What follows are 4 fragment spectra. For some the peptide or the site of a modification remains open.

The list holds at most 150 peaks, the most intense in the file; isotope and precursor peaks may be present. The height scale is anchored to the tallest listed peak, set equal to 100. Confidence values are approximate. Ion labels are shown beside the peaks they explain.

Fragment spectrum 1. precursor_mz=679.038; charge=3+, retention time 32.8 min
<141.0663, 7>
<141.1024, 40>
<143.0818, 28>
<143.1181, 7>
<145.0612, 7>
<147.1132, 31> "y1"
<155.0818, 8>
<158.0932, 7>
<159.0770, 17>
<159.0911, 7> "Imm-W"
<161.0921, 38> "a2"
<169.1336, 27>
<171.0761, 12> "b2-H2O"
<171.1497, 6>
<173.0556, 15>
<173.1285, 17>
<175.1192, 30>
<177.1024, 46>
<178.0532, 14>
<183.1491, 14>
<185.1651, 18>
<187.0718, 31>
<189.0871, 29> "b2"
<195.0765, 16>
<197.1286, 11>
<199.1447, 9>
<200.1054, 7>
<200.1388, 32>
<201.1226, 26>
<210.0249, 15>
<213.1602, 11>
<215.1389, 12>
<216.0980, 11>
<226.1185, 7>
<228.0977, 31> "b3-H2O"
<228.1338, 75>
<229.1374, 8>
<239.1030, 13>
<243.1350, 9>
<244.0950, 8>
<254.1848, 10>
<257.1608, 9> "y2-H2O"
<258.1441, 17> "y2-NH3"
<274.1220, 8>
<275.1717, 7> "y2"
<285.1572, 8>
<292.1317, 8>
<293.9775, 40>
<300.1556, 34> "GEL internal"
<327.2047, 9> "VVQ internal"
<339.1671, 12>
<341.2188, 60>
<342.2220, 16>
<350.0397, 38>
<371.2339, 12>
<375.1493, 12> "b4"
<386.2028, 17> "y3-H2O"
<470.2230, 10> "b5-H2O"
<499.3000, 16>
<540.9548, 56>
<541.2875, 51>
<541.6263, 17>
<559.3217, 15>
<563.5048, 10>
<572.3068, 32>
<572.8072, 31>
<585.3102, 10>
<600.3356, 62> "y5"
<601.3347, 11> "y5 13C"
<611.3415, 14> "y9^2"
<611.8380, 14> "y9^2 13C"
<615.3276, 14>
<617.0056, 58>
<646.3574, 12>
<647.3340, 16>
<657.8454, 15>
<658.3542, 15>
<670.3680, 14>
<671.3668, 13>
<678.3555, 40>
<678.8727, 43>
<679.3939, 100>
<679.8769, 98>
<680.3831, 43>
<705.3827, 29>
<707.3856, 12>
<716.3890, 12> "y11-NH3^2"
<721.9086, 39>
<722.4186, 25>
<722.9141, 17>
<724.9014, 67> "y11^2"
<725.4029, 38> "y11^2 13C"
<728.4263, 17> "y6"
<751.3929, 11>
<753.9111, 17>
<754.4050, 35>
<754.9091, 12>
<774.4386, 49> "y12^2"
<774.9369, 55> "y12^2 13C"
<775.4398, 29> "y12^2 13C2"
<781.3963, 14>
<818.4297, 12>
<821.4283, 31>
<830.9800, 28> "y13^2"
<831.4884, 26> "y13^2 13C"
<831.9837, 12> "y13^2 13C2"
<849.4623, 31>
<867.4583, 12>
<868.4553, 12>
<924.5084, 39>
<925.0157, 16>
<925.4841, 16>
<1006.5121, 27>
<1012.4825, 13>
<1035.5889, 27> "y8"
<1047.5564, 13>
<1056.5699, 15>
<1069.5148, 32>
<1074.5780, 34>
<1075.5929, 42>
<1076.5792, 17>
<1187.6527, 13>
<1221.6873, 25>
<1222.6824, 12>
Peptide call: STGELVVQWH[Carbamidomethyl]LKPVEQK - fair, 70%

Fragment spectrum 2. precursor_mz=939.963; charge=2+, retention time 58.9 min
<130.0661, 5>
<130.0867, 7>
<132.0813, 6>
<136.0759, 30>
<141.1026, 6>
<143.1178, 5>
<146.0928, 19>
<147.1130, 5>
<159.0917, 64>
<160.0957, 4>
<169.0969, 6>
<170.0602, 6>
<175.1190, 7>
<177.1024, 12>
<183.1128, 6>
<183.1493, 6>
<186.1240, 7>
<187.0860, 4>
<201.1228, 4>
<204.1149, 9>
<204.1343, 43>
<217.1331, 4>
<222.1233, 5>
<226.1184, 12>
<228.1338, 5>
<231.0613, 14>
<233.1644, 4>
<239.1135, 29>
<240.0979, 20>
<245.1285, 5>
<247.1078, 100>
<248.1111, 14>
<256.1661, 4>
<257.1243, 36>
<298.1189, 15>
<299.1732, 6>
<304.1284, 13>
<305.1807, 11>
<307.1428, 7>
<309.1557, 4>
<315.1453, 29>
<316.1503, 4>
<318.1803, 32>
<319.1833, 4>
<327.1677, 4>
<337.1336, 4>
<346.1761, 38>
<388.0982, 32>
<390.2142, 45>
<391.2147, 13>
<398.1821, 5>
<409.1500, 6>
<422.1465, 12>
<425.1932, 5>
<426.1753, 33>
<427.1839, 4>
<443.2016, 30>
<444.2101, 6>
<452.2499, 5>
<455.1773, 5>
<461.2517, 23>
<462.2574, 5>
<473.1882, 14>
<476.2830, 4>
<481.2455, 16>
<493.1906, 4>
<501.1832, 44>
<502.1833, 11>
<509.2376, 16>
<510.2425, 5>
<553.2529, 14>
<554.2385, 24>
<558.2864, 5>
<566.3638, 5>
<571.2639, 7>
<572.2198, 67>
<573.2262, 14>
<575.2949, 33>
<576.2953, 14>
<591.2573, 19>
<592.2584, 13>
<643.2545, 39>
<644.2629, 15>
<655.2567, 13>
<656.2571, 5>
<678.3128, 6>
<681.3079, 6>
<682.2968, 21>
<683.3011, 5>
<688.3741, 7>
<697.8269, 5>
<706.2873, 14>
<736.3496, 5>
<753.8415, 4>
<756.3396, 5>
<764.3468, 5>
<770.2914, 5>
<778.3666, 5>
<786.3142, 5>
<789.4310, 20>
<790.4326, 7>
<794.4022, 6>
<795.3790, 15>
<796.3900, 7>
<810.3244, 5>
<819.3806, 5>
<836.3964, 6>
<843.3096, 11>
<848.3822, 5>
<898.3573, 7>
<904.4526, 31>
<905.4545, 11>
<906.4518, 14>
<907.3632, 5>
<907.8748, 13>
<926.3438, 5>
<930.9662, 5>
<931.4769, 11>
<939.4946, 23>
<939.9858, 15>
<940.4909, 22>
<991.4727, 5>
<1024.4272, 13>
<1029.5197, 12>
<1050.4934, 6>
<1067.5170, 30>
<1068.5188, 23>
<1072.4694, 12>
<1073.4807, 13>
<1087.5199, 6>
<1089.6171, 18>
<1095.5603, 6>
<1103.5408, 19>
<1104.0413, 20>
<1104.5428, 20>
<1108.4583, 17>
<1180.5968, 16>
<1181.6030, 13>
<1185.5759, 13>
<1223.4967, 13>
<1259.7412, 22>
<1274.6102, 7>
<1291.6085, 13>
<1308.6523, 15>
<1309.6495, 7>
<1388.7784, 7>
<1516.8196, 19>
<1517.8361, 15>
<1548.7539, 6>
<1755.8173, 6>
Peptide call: unidentified

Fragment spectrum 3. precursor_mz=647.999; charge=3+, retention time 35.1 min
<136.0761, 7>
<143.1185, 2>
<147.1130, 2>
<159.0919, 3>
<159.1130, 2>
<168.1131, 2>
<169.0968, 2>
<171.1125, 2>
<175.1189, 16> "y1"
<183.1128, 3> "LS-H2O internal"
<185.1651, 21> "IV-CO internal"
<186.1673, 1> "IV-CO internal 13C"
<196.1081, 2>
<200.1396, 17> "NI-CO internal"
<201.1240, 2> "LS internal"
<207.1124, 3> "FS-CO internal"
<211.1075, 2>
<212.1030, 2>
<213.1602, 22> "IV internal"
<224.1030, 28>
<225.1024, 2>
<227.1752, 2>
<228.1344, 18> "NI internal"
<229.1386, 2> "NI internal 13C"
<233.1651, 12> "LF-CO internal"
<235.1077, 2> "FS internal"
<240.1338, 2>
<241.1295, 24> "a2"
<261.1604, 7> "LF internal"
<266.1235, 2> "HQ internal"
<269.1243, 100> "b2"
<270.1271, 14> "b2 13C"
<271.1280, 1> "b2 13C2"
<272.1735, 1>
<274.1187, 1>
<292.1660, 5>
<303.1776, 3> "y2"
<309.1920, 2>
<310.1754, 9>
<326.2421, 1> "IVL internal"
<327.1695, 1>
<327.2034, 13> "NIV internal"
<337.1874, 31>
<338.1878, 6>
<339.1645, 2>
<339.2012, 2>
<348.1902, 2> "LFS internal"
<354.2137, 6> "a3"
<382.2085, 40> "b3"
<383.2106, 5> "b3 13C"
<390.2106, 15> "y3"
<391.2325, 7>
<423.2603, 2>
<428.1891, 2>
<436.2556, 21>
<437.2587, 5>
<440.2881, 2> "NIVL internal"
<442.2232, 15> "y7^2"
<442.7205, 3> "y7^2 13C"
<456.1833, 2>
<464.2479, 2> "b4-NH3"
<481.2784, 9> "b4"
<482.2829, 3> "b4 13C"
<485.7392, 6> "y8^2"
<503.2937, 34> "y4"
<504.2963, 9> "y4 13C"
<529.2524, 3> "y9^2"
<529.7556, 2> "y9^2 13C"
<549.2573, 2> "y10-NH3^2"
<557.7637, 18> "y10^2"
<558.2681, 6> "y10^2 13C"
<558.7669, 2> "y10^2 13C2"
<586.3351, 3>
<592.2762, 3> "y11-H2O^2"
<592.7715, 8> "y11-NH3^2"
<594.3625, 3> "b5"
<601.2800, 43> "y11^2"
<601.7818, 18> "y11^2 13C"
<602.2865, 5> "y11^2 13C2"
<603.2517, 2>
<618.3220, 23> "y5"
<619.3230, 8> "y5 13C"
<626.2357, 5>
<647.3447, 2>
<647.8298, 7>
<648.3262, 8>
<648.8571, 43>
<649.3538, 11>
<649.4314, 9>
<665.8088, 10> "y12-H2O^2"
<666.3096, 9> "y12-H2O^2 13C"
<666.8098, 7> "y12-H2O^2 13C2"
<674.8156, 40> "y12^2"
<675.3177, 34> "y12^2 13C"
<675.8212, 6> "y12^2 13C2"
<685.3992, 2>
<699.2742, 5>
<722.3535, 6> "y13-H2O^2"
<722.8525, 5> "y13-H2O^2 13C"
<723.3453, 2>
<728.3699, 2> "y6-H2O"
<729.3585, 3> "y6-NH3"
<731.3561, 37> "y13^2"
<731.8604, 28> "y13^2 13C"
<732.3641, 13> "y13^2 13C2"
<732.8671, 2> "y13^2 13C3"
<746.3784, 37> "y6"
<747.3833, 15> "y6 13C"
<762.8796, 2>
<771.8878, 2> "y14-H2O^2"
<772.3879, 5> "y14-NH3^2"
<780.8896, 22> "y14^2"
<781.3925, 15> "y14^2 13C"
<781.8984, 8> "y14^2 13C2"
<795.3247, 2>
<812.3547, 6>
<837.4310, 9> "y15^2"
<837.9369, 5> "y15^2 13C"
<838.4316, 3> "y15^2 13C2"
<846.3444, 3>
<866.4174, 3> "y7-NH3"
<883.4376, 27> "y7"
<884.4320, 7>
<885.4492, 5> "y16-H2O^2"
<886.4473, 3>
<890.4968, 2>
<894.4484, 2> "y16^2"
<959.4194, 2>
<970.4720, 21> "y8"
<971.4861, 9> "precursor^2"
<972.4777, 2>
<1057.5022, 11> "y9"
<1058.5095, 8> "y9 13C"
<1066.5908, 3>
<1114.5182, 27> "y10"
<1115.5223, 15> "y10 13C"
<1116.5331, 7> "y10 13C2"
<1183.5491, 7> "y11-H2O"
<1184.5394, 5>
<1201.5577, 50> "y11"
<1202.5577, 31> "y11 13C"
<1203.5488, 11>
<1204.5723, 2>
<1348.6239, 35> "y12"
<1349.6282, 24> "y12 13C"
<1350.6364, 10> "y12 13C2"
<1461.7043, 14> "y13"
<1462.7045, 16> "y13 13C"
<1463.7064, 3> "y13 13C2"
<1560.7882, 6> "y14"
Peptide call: [Carbamidomethyl]-PNIVLFSGSSHQDLSQR - fair, 75%

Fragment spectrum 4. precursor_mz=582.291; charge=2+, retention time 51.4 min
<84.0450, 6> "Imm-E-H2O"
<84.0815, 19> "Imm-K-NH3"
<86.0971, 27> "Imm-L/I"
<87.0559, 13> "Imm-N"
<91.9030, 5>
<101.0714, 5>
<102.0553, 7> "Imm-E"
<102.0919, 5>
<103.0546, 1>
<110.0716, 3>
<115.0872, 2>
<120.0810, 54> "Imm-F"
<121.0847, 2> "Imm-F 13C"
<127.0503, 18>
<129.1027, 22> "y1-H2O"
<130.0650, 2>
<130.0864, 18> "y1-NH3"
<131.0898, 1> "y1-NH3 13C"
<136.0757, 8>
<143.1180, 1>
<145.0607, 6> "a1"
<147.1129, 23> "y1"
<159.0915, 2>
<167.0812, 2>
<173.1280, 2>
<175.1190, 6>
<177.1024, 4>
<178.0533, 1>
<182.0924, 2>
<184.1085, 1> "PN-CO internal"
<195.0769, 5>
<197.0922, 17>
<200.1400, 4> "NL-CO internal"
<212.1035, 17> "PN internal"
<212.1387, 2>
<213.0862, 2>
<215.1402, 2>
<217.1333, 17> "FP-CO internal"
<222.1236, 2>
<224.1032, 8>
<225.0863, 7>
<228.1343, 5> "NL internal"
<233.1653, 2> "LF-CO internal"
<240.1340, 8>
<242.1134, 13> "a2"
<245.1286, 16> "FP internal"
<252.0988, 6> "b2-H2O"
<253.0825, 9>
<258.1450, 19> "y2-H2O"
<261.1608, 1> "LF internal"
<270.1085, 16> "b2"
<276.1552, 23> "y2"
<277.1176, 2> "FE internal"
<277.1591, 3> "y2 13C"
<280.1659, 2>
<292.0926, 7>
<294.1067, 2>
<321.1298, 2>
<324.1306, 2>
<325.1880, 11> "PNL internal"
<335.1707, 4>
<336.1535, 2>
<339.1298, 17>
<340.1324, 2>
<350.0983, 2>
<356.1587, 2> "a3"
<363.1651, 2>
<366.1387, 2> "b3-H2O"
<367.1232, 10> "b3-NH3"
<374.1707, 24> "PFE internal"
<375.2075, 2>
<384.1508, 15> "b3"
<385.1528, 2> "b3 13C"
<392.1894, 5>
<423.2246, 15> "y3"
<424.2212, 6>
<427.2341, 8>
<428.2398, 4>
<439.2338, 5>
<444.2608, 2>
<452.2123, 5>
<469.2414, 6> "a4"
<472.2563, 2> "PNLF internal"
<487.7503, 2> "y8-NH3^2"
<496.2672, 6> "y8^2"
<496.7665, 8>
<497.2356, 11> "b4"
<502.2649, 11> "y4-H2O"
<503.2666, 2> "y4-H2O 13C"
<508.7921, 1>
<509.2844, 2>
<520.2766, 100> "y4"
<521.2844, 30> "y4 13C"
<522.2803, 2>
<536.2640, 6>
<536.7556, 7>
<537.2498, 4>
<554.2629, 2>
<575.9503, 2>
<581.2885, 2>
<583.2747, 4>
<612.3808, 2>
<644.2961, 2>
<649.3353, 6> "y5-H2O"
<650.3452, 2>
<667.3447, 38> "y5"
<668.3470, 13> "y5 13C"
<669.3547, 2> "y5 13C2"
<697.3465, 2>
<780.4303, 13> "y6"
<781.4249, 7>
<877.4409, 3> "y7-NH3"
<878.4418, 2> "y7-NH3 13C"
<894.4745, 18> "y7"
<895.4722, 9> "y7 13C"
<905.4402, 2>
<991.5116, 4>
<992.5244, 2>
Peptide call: [Carbamidomethyl]-DPNLFPFEK - tentative, 50%; or D[Carbamidomethyl]PNLFPFEK - tentative, 40%
The fragments leave the site open.

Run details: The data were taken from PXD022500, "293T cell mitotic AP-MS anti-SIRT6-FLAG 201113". Sample from Homo sapiens. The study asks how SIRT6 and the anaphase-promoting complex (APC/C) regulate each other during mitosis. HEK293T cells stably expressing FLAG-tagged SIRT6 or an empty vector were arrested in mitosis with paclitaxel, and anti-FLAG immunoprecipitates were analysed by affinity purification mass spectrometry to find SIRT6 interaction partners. Sample conditions: strain: HEK293T; material: cells; treatment: paclitaxel (mitotic arrest); time: mitosis; medium: DMEM with 10% fetal bovine serum; extract: anti-FLAG immunoprecipitation, in-gel digest. Proteins were digested with trypsin. Which instrument and fragmentation? Q Exactive HF and HCD.